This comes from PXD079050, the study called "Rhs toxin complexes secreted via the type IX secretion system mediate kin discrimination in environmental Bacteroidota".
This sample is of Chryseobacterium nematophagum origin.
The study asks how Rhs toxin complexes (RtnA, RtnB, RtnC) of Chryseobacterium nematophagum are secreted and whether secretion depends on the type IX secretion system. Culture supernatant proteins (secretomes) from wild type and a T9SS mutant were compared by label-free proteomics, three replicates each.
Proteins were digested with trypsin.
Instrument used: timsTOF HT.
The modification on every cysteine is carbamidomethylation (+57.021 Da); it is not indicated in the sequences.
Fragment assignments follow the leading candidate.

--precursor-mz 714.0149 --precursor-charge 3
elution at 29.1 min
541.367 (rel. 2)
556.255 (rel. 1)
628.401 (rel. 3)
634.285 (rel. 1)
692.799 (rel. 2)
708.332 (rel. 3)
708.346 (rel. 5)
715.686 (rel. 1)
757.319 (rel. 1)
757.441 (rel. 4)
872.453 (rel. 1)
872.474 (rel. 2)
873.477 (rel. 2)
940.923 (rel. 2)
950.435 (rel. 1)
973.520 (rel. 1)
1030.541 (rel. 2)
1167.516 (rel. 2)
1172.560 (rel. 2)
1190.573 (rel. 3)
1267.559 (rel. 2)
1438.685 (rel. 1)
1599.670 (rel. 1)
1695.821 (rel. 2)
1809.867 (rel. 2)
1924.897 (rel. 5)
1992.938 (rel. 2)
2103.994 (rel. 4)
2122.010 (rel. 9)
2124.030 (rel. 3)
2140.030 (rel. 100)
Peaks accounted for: 541.367: y(5); 628.401: y(6); 757.441: y(7); 872.474: y(8); 973.520: y(9); 1030.541: y(10); 1190.573: y(11); 1438.685: y(13); 1695.821: y(15); 1809.867: y(16); 1924.897: y(17); 1167.516: b(10); 1599.670: b(14); 940.923: b(17)²⁺; 1172.560: y(11)-H2O; 708.332: prec-NH3³⁺; 2140.030: prec
Putative IDs: {"SKDNKEFTCGTDESPIAIK": 0.99}
Monoisotopic mass: 2139.0154 Da | Bond coverage: 12 of 18 | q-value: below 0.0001 | From protein: T9SS C-terminal target domain-containing protein (D1632_17430, A0A3M7L5T4) | Order taken from the database: S1-K2, K5-E6, F7-T8, P15-A17, I18-K19